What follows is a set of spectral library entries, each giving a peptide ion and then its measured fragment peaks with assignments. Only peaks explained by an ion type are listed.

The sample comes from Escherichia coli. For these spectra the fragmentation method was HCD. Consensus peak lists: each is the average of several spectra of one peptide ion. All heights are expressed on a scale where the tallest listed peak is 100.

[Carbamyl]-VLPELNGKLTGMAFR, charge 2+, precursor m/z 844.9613
120.082	25	imm F
143.083	25	b1
175.120	8	y1
256.167	10	b2
340.189	12	internal LPE
454.231	23	internal PELN
604.340	15	y11^2
708.872	13	y13-NH3^2
717.387	100	y13^2
773.929	24	y14^2
836.452	11	p-NH3^2
980.545	16	y9
1094.586	22	y10
1336.711	8	y12
1433.767	44	y13
P(correct): 99%

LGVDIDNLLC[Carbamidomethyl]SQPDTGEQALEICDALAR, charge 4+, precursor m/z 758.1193
246.157	51	y2
270.182	19	b3
272.125	47	internal GVD
357.215	17	a4
359.242	47	y3
385.210	59	b4
430.279	100	y4
545.306	69	y5
613.323	14	b6
648.317	50	y6
710.336	39	b7-NH3
711.348	17	b7-NH3 iso1
761.403	46	y7
823.430	16	b8-NH3
840.448	25	b8
872.440	21	y8-H2O
890.441	56	y8
1003.521	28	y9
1074.568	17	y10
P(correct): 99%